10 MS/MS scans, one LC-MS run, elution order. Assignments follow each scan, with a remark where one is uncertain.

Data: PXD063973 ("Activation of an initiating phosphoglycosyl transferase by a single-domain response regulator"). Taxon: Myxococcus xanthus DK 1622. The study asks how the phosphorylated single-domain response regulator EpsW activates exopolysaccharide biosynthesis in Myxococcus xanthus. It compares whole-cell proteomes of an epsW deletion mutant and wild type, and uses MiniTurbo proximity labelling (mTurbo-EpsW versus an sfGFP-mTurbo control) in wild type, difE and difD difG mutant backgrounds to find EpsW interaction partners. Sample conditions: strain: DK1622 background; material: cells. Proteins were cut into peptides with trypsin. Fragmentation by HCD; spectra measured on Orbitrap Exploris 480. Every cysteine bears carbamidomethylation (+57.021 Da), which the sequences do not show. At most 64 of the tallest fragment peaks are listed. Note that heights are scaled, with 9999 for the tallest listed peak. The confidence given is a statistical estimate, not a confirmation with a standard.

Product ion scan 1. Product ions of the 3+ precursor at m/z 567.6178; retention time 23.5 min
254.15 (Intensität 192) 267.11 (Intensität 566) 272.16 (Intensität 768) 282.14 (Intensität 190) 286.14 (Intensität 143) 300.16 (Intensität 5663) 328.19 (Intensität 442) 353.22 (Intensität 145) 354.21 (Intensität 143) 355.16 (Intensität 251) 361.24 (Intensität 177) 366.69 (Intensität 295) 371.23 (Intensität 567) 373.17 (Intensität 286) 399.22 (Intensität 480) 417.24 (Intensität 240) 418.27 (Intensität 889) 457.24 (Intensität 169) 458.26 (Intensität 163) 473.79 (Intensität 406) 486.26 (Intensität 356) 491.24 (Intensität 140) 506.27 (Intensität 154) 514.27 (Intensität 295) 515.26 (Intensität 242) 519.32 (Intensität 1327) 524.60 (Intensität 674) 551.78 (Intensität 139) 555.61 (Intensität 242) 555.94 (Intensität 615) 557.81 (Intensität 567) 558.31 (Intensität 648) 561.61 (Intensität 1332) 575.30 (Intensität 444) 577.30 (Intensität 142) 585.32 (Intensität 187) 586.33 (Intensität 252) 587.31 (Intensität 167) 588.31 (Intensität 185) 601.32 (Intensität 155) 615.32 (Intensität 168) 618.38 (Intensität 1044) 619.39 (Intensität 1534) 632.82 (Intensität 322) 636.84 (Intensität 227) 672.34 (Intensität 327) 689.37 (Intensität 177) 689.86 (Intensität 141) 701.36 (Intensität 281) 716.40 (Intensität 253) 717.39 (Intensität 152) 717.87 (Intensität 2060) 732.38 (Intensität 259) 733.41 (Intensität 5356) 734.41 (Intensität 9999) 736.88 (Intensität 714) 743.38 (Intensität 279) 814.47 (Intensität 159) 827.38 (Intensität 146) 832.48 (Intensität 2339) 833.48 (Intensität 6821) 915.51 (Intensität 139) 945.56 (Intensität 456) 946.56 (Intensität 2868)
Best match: EHGLDLASIAGTGPQGR with a sodium ion in place of a proton (+21.982 Da); the site is not settled (very weak, 25%)
Assignments:
717.87,y15^2+
561.61,precursor-H2O^3+
524.60,y16^3+
267.11,b2
672.34,y7
632.82,y13^2+
514.27,y5
743.38,y8
515.26,b10^2+
689.37,y14^2+
457.24,y4
615.32,y6
827.38,b8-H2O

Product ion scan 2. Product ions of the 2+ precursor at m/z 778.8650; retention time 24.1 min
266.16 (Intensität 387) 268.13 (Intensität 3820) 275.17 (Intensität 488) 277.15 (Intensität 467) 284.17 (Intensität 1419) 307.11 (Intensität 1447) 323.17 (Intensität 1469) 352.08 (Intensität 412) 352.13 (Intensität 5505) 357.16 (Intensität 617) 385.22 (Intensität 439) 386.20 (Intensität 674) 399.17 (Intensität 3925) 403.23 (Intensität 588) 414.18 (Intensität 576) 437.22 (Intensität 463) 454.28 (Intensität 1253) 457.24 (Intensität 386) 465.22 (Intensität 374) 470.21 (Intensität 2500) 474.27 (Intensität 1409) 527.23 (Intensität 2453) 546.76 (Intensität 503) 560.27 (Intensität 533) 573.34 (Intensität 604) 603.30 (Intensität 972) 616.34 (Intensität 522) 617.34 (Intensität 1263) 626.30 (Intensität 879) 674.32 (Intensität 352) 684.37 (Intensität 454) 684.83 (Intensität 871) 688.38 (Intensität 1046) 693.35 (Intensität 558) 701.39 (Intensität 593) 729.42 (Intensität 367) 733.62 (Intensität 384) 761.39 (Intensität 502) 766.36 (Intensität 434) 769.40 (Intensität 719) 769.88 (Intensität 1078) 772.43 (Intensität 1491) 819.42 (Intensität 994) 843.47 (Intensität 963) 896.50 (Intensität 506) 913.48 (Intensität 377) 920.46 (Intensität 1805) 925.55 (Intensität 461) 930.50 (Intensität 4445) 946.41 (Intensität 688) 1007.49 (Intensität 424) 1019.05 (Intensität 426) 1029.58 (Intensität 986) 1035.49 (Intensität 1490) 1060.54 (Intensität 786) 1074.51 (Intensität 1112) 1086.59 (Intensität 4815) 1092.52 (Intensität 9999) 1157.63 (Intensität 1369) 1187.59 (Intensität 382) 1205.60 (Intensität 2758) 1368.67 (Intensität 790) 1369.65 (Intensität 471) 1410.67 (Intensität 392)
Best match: GMYIGDTMAYGLHK (very strong, 99%)
Assignments:
1092.52,y10
352.13,b3
1205.60,y11
920.46,y8
1035.49,y9
284.17,y2
617.34,y5
454.28,y4
1074.51,y10-H2O
688.38,y6
819.42,y7
603.30,y11^2+
684.83,y12^2+
1368.67,y12
546.76,y10^2+
437.22,a4
266.16,y2-H2O
1187.59,y11-H2O
465.22,b4

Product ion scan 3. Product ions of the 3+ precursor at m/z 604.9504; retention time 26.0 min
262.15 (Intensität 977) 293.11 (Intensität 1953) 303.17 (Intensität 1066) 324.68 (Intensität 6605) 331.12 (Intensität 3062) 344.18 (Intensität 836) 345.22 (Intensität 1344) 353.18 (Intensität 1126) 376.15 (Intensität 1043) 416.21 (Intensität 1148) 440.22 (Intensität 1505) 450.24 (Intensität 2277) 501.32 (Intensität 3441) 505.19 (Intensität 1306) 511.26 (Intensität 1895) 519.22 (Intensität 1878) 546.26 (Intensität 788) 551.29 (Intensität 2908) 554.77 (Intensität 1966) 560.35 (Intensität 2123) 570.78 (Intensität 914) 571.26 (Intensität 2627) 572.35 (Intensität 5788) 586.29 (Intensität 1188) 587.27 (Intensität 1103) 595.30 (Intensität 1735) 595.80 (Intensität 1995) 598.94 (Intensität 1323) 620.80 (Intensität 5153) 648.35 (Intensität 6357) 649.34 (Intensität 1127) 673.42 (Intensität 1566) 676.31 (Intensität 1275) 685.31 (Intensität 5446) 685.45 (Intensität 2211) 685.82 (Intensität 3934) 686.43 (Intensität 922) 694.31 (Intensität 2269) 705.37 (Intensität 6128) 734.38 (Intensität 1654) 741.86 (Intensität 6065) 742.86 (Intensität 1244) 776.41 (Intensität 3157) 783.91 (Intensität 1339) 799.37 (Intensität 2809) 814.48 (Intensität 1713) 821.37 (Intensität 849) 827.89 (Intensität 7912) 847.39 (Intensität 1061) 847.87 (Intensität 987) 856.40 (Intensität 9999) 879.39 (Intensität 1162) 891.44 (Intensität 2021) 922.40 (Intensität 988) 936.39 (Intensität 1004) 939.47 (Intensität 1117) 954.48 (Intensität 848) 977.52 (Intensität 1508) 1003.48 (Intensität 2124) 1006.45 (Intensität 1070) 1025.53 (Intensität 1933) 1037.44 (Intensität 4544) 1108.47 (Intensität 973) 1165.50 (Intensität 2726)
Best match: TGGDLEVIDDAGPTFQR + a sodium ion in place of a proton (+21.982 Da) (site open) (strong, 90%)
Assignments:
856.40,y16^2+
827.89,y15^2+
324.68,y5^2+
648.35,y5
705.37,y6
741.86,y13^2+
685.31,y12^2+
620.80,y11^2+
1037.44,b10
776.41,y7
331.12,b4
551.29,y4
799.37,y14^2+
1165.50,b12
571.26,y10^2+
450.24,y3
891.44,y8
598.94,precursor-H2O^3+
676.31,y12-H2O^2+
353.18,y6^2+
303.17,y2
847.39,y16-H2O^2+
922.40,b9
847.87,y16-NH3^2+
1108.47,b11
344.18,y6-H2O^2+

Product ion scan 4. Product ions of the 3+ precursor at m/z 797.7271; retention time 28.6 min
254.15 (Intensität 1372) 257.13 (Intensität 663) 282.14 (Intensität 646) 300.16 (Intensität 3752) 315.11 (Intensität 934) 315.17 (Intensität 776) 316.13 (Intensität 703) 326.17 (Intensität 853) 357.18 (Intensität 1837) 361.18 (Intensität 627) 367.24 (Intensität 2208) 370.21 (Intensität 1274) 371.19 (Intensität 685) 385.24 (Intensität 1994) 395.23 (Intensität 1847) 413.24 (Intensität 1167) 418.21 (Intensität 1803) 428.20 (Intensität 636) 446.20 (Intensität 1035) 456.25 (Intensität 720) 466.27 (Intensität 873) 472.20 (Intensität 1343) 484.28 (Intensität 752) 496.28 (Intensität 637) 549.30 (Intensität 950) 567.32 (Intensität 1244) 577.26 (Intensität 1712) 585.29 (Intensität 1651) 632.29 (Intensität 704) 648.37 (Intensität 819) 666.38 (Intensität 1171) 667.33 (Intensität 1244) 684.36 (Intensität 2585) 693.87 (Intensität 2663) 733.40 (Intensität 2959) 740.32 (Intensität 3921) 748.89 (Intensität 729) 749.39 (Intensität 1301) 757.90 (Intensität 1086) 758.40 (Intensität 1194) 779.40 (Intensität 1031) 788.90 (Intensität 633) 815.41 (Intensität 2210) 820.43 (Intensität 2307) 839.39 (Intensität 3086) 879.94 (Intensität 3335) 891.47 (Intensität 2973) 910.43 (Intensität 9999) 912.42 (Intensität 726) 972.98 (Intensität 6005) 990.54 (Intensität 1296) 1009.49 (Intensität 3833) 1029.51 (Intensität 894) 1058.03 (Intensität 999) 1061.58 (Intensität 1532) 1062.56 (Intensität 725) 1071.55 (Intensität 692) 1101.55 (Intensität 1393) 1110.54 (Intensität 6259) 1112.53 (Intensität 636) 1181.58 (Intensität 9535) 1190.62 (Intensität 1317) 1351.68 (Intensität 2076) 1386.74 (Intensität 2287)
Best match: GMSGLWEDQPVEAVASPEGFRK as its M+1 isotope (strong, 90%)
Assignments:
972.98,y17^2+
300.16,internal VEA
879.94,y16^2+
891.47,y8
733.40,y6
693.87,y13^2+
820.43,y7
1386.74,y13
815.41,y15^2+
418.21,a5
1061.58,y10
1101.55,y20^2+
1190.62,y11
749.39,y14-NH3^2+
990.54,y9
567.32,internal PVEAVA
758.40,y14^2+ 13C
757.90,y14^2+
446.20,b5
1058.03,y19^2+
315.11,b4-H2O
1029.51,y18^2+
326.17,internal PVE
748.89,y14-H2O^2+
632.29,b6
371.19,internal EAVA
282.14,internal VEA-H2O
496.28,internal PVEAV
428.20,b5-H2O

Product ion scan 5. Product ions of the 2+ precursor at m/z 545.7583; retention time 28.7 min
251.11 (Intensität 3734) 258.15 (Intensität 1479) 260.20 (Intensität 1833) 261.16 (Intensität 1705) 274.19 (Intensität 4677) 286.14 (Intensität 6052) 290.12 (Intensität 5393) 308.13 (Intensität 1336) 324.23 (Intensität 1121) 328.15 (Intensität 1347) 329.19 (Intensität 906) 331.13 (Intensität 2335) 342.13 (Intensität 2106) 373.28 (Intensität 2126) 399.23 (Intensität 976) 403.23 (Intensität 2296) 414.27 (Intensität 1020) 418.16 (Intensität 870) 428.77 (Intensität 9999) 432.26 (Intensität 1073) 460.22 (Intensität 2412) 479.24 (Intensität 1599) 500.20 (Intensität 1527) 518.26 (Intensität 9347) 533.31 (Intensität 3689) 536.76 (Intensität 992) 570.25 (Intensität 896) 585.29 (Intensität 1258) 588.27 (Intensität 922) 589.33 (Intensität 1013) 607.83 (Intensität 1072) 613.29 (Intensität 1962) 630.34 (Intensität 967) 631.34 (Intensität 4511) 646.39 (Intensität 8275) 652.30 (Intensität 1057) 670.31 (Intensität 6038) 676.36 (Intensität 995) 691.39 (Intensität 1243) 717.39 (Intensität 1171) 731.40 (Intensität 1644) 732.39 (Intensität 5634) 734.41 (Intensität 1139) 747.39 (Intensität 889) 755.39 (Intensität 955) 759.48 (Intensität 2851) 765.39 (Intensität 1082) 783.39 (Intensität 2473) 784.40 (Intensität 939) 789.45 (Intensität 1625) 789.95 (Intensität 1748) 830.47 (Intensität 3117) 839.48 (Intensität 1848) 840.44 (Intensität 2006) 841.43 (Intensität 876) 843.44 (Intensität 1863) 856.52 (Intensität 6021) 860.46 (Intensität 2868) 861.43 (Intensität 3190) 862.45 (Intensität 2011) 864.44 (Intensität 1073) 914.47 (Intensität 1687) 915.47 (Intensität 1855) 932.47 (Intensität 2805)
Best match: DPETGLGIGTM (very strong, 99%)
Assignments:
670.31,b7
290.12,y3-H2O
251.11,y2
783.39,b8
460.22,y5-H2O
342.13,b3
613.29,b6
500.20,b5
308.13,y3
585.29,a6
765.39,b8-H2O
652.30,b7-H2O
536.76,precursor-H2O^2+
630.34,y7-H2O

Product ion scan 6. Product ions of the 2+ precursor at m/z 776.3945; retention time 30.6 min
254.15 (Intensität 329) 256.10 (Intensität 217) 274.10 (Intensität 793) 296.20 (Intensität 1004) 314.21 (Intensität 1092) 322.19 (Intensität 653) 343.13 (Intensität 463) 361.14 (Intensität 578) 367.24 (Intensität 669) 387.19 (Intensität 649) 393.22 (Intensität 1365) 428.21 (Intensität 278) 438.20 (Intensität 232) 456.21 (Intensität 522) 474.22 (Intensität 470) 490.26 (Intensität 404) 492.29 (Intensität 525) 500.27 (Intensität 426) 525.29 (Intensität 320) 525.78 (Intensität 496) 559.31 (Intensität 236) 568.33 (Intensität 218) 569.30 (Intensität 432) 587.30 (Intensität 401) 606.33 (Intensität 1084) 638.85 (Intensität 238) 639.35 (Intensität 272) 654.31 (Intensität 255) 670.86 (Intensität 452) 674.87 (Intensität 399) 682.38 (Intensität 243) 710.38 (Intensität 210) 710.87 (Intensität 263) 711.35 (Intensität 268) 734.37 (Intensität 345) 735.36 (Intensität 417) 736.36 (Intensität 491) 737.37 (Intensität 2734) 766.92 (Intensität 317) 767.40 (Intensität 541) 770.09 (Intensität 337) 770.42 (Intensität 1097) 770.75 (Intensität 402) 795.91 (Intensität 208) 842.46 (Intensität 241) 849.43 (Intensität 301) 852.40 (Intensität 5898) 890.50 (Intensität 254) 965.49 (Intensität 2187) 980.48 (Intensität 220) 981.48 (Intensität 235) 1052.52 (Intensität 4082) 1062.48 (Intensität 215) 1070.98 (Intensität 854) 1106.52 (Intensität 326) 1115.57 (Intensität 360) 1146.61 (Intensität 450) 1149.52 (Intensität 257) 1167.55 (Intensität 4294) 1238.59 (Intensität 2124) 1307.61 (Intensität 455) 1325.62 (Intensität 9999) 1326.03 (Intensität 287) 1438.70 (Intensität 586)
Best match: ILSADSIDMNVAFR (very strong, 99%)
Assignments:
1325.62,y12
852.40,y7
1167.55,y10
1052.52,y9
737.37,y6
965.49,y8
1238.59,y11
393.22,y3
314.21,b3
606.33,y5
296.20,b3-H2O
274.10,internal SAD
367.24,b4-H2O
322.19,y2
387.19,internal LSAD
1438.70,y13
361.14,internal SADS
767.40,precursor-H2O^2+
492.29,y4
1307.61,y12-H2O
569.30,b6-H2O
500.27,b5
587.30,b6
654.31,y12-H2O^2+
682.38,b7-H2O
559.31,a6
256.10,internal SAD-H2O

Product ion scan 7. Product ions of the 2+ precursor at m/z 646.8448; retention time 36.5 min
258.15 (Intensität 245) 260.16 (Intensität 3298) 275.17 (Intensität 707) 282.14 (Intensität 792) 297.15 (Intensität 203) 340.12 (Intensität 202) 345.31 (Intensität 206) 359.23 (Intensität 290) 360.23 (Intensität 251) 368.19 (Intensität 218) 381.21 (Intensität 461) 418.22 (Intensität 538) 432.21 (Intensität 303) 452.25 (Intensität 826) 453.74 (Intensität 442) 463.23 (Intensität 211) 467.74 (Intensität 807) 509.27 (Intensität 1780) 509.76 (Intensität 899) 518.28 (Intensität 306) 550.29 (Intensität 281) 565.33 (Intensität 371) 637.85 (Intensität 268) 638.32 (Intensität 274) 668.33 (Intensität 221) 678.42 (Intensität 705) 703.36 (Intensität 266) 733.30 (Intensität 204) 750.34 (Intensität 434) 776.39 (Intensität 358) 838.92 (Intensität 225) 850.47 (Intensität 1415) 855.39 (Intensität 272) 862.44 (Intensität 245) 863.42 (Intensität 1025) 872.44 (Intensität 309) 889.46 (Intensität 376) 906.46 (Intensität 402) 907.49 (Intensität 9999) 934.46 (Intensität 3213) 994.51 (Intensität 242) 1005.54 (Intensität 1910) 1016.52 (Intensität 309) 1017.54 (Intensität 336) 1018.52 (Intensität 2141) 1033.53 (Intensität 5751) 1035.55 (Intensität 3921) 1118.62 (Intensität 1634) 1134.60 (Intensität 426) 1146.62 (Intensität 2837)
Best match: ASVQGGDLLAVLQ with a sodium ion in place of a proton (+21.982 Da) (unlocalised) (strong, 90%)
Assignments:
907.49,y9
1033.53,b11
1035.55,y10
260.16,y2
934.46,b10
1146.62,b12
1018.52,y10-NH3
1005.54,a11
1118.62,a12
850.47,y8
863.42,b9
750.34,b8
906.46,a10
1017.54,y10-H2O
359.23,y3
258.15,b3
368.19,b4-H2O

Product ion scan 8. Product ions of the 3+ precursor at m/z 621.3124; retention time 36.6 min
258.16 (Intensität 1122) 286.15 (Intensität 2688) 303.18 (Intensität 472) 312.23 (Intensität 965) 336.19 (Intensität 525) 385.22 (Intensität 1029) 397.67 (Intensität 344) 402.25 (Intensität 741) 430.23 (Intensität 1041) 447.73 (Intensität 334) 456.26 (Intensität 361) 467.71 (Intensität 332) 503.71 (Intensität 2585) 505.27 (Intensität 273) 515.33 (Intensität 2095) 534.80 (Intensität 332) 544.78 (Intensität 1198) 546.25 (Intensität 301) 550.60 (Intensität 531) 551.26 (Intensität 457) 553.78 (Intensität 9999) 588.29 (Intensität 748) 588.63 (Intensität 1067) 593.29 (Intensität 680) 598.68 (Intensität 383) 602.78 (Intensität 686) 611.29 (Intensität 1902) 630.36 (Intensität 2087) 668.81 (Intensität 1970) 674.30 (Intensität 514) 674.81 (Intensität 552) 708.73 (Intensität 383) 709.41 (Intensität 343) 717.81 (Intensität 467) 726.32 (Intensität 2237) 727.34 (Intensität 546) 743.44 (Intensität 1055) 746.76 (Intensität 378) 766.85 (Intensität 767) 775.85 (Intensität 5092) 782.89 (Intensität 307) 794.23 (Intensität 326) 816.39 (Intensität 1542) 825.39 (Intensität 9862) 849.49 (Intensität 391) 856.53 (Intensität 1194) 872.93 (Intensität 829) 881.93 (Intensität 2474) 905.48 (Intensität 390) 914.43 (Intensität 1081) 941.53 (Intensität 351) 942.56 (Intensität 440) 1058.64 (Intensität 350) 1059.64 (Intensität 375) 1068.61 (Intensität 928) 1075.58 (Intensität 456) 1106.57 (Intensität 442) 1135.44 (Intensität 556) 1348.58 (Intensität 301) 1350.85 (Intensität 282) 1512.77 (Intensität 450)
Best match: VLVVDDDPDLLDLVQR and a calcium ion in place of two protons (+37.947 Da), position not fixed by the fragments (strong, 90%)
Assignments:
825.39,y14^2+
775.85,y13^2+
286.15,y2-NH3
881.93,y15^2+
726.32,y12^2+
515.33,y4
630.36,y5
668.81,y11^2+
611.29,y10^2+
816.39,y14-H2O^2+
856.53,y7
588.63,y15^3+ 13C
743.44,y6
312.23,b3
1068.61,y9
872.93,y15-H2O^2+
766.85,y13-H2O^2+
588.29,y15^3+
402.25,y3
602.78,y10-NH3^2+
550.60,y14^3+
303.18,y2
717.81,y12-NH3^2+

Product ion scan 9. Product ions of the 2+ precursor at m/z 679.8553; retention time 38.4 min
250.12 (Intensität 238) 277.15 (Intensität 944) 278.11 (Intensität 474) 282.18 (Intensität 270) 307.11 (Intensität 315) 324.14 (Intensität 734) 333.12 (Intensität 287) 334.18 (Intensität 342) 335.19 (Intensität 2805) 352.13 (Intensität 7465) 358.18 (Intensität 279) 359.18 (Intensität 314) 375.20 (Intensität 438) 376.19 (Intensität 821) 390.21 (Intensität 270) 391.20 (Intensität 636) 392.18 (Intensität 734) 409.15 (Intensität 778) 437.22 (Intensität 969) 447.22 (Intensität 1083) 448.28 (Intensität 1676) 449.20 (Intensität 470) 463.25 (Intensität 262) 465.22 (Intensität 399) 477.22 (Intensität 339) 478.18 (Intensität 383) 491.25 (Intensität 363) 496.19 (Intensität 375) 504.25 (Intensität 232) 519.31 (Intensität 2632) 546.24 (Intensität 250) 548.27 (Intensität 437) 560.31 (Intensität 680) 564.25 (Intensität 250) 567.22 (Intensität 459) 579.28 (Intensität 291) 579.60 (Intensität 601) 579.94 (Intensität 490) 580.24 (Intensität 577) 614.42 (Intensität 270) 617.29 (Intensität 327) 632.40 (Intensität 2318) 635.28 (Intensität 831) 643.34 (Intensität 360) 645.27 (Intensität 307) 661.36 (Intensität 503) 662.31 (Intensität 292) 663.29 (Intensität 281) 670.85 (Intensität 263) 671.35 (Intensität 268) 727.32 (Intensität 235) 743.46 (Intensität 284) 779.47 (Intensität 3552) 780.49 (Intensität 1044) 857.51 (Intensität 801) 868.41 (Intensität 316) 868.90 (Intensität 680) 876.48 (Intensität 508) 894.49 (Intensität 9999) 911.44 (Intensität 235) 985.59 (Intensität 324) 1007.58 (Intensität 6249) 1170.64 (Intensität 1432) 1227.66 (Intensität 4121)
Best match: MGYLDFLALTSK (very strong, 99%)
Assignments:
894.49,y8
352.13,b3
1007.58,y9
1227.66,y11
779.47,y7
335.19,y3
519.31,y5
632.40,y6
448.28,y4
1170.64,y10
447.22,internal DFLA
437.22,a4
277.15,internal YL
324.14,a3
392.18,internal YLD
580.24,b5
876.48,y8-H2O
449.20,internal GYLD
465.22,b4
334.18,internal GYL
670.85,precursor-H2O^2+
911.44,b8

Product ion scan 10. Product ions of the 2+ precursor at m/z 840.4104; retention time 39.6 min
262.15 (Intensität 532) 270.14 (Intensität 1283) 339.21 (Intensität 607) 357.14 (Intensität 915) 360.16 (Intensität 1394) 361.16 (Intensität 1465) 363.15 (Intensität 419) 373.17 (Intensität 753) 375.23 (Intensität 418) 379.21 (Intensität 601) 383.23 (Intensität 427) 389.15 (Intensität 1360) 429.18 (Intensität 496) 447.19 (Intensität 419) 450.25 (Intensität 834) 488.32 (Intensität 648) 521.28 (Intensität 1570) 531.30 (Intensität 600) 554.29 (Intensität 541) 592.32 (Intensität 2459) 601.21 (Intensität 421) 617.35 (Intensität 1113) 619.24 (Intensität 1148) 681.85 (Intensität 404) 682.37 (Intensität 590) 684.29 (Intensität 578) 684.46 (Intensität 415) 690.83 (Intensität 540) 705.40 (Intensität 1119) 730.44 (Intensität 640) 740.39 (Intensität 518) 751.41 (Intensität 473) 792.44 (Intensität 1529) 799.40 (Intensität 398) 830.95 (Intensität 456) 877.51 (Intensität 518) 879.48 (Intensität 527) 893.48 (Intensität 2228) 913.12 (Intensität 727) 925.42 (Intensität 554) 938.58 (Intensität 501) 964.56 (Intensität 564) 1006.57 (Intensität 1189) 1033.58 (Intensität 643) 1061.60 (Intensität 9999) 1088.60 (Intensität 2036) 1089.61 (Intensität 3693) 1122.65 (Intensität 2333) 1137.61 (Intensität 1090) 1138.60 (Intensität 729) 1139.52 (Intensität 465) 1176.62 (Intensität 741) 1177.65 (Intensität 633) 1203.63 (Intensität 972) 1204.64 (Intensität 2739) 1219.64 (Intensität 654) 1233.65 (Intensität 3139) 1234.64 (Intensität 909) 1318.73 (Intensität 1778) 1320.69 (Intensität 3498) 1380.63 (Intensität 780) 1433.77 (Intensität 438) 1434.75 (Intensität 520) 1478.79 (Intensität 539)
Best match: MDLSGDPSFLELLSR (strong, 90%)
Assignments:
1061.60,y9
1320.69,y12
1233.65,y11
360.16,b3
619.24,b6
617.35,y5
357.14,internal SGDP
373.17,internal DLSG
1176.62,y10
488.32,y4
730.44,y6
531.30,y9^2+
964.56,y8
262.15,y2
877.51,y7
429.18,b4-H2O
1433.77,y13
447.19,b4
375.23,y3